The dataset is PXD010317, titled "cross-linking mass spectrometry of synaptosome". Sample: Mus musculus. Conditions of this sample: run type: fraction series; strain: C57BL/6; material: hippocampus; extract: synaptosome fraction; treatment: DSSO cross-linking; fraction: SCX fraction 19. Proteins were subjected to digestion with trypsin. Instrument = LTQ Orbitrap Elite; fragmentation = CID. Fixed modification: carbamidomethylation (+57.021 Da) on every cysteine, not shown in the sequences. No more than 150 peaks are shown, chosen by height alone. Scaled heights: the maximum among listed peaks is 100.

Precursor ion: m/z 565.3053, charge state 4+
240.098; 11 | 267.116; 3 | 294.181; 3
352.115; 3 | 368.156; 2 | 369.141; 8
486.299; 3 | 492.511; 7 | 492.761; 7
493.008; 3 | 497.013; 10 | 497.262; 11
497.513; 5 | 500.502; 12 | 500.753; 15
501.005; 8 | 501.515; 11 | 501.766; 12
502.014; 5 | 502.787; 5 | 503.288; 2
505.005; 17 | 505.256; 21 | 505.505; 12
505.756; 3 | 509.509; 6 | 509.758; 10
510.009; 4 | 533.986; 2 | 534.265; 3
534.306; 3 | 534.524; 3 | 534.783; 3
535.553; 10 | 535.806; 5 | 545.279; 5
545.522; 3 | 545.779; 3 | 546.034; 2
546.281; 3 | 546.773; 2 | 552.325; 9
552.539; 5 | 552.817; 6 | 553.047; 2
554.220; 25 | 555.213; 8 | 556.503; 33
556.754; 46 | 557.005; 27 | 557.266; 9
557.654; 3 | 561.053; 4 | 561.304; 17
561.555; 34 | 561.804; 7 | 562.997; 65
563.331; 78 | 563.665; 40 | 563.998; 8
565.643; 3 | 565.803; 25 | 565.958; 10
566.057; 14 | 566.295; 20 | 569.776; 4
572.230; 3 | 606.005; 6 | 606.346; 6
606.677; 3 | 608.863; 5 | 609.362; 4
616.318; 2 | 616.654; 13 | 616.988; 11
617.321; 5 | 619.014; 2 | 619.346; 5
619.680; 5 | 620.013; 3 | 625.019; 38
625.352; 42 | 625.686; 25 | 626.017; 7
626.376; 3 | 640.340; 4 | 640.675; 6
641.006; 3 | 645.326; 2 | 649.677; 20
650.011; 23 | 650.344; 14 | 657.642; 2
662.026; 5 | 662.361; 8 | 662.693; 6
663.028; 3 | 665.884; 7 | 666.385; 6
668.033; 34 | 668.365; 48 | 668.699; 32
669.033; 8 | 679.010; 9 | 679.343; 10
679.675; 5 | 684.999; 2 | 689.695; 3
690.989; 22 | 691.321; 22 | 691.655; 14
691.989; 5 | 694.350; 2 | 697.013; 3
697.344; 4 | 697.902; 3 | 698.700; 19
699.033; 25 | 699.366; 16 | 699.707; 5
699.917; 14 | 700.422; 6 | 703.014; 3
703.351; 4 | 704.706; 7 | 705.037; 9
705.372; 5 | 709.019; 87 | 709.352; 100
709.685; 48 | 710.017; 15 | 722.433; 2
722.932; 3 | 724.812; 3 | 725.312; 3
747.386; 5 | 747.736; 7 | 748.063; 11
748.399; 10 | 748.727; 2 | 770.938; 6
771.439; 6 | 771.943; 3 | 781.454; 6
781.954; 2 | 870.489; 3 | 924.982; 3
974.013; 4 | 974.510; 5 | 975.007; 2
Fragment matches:
- 294.181: y2
- 502.787: y8++
- 552.325: y9++
- 608.863: y10++
- 665.884: y11++
- 722.433: y12++
- 533.986: y13+++
- 562.997: y14+++
- 606.005: y15+++
- 625.019: y16+++
- 668.033: y17+++
- 572.230: b5
- 704.706: b18+++
- 240.098: b2-NH3
- 368.156: b3-H2O
- 369.141: b3-NH3
- 554.220: b5-H2O
- 555.213: b5-NH3
- 569.776: b10-NH3++
- 924.982: b16-NH3++
- 974.013: b17-H2O++
- 561.053: p-NH3++++
- 503.288: y8++ isotope
- 563.331: y14+++ isotope
- 563.665: y14+++ 2nd isotope
- 563.998: y14+++ 3rd isotope
- 609.362: y10++ isotope
- 625.352: y16+++ isotope
- 625.686: y16+++ 2nd isotope
- 626.017: y16+++ 3rd isotope
- 666.385: y11++ isotope
- 668.365: y17+++ isotope
- 668.699: y17+++ 2nd isotope
- 669.033: y17+++ 3rd isotope
- 705.037: b18+++ isotope
- 705.372: b18+++ 2nd isotope
- 722.932: y12++ isotope
- 974.510: b17-H2O++ isotope
- 975.007: b17-H2O++ 2nd isotope
Suggested sequence: QQEGESRLNLVQRNVNVFK [very strong]
Precursor mass error: -0.3 ppm
Cleavages seen: 12 of 18
From protein: L-lactate dehydrogenase B chain (Ldhb, P16125)
Taxon: Mus musculus